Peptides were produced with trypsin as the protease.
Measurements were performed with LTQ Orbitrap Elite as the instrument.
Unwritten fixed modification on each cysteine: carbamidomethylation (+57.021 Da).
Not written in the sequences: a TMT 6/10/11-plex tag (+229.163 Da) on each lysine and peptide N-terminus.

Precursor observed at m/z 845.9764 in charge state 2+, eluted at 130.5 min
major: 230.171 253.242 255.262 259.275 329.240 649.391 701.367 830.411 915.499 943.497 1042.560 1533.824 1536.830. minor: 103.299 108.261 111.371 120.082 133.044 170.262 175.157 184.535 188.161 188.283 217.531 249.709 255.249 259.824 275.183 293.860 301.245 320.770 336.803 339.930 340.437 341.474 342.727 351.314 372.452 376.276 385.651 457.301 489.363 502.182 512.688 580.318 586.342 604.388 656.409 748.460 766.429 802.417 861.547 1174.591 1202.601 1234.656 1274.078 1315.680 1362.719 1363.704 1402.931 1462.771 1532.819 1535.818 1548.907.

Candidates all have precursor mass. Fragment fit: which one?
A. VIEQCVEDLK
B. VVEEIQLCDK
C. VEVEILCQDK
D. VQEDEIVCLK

The answer is D.

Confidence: high, 99%
What each peak is:
133.044 imm. C(cam)
230.171 cleaved tag
301.245 a1
329.240 b1
376.276 y1
457.301 b2
489.363 y2
502.182 QEDE internal
586.342 b3
649.391 y3
701.367 b4
748.460 y4
802.417 a5
830.411 b5
861.547 y5
915.499 a6
943.497 b6
1042.560 b7
1202.601 b8
1234.656 y8
1315.680 b9
1362.719 y9